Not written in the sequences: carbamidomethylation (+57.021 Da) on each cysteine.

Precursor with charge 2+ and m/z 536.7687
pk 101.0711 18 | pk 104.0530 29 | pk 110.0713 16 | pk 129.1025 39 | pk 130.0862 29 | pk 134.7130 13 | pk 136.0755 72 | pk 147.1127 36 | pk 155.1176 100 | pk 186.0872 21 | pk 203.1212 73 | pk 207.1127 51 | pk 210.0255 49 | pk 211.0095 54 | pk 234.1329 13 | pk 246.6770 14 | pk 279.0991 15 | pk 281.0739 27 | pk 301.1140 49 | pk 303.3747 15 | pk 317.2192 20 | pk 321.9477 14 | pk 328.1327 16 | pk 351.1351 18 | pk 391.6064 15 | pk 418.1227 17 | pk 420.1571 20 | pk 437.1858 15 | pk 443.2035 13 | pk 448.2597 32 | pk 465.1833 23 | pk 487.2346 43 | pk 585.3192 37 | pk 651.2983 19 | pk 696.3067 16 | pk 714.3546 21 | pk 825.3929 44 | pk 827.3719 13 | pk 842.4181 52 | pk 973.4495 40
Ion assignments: 147.1127 y1+; 317.2192 y3+; 448.2597 y4+; 585.3192 y5+; 714.3546 y6+; 842.4181 y7+; 973.4495 y8+; 487.2346 y8++; 129.1025 y1-H2O+; 130.0862 y1-NH3+; 825.3929 y7-NH3+; 203.1212 a2+; 101.0711 immonium Q; 104.0530 immonium M; 110.0713 immonium H
Top candidate: VMQEHMGLK
Probability correct: 99%
Alternative assignments: none close
Modifications: none; Chemical formula: C45H77N13O13S2; Monoisotopic mass: 1071.5205 Da; Share of listed intensity explained: 43%; Bond coverage: 7 of 8; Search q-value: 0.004; Order taken from the database: G7-L8

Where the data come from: enzyme=trypsin. MS instrument: Q Exactive | fragmentation: HCD.